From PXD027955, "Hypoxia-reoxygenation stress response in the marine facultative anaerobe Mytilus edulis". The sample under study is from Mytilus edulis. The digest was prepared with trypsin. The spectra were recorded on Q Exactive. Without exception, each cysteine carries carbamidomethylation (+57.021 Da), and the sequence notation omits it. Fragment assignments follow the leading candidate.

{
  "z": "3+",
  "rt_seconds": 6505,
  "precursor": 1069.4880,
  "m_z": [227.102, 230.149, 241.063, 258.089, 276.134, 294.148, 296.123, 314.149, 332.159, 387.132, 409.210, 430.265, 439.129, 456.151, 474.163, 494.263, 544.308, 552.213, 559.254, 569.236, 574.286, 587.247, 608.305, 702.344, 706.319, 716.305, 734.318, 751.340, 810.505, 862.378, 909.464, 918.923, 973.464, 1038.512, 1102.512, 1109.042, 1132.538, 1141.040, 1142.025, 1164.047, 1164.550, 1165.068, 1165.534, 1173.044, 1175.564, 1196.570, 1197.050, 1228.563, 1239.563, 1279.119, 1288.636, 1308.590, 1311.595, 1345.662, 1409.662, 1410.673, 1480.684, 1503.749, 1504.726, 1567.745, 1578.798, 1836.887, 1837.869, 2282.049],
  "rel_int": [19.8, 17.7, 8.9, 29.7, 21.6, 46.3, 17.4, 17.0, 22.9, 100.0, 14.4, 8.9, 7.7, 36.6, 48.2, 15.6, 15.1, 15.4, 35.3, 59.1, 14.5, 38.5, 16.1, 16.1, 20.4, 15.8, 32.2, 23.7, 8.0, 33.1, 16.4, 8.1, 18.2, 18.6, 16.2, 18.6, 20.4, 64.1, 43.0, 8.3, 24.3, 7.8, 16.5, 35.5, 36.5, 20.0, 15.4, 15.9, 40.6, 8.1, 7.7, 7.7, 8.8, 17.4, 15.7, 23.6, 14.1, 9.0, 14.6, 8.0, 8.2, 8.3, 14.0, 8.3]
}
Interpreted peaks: 387.13: b3, 1141.04: y21-CH4SO++, 569.24: b5-H2O, 474.16: b4, 294.15: y2, 1239.56: y10, 587.25: b5, 456.15: b4-H2O, 1175.56: y10-CH4SO, 1173.04: y21++, 559.25: a5, 862.38: b7, 734.32: b6, 258.09: b2, 1410.67: y25++, 332.16: int PSF, 276.13: y2-H2O, 706.32: a6, 227.10: int PE, 1038.51: y9-CH4SO, 973.46: y8, 230.15: y2-CH4SO, 1345.66: y12-CH4SO, 314.15: int PSF-H2O, 909.46: y8-CH4SO, 1102.51: y9, 702.34: int PESLFQ, 608.31: y5, 1228.56: y22-NH3++, 716.31: b6-H2O, 1409.66: y12, 494.26: y4, 544.31: y5-CH4SO, 574.29: int PESLF, 1480.68: y13, 1503.75: y14-CH4SO, 430.27: y4-CH4SO, 1164.05: y21-H2O++, 1567.75: y14
Sequence: CPESLFQPSFLGM(+15.99)ESAGIHETTYNSIM(+15.99)K, probability 99%
PTMs: oxidation on M13 and oxidation on M27
Chemical formula: C139H212N34O47S3
Backbone bonds with an ion: 15 of 27
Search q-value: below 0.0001
Precursor neutral mass: 3205.442 Da